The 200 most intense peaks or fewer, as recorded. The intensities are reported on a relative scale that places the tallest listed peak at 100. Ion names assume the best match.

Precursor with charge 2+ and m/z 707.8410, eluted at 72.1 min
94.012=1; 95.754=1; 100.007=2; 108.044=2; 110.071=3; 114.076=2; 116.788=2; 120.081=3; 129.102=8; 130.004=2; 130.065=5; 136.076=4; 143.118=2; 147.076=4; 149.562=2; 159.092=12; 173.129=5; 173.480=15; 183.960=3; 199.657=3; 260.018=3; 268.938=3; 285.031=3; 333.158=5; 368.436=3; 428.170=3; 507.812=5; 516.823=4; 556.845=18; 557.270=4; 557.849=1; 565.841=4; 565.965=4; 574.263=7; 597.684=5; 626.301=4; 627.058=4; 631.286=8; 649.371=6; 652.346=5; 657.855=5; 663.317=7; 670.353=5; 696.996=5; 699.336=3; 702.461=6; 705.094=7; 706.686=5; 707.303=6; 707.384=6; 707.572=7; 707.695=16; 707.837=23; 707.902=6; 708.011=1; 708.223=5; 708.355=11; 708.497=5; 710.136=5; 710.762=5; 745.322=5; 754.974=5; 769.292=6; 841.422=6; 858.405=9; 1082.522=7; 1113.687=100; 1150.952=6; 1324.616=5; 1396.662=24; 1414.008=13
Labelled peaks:
| m/z | ion |
|---|---|
| 707.837 | precursor++ |
| 159.092 | imm W |
| 858.405 | y9 |
| 631.286 | y7 |
| 1082.522 | b13 |
| 574.263 | y6 |
| 841.422 | b10 |
| 173.129 | a2 |
| 670.353 | b8 |
| 652.346 | b8-H2O |
| 333.158 | y3 |
| 745.322 | y8 |
| 147.076 | y2 |
| 557.270 | b7 |
| 699.336 | precursor-NH3++ |
Best match: SLNGGGALNGPGSWGA 90%
Monoisotopic mass: 1413.6637 Da; Precursor error: +2.7 ppm; Backbone bonds with an ion: 6 of 15; Protein's organism: Homo sapiens; Stretches of unproven order: S1-A7, P11-S13, G15-A16

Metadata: Organism(s): Homo sapiens. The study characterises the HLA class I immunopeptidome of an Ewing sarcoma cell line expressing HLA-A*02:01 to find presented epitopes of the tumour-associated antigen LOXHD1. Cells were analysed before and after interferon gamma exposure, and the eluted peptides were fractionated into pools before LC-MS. Recorded for this sample: run type: fraction series; strain: SK-N-MC expressing HLA-A*02:01; material: cells; health: Ewing sarcoma; treatment: untreated; extract: HLA class I peptides (bb7.2 immunoprecipitation); fraction: 9. Protease digestion: not performed. MS/MS acquired on Orbitrap Fusion.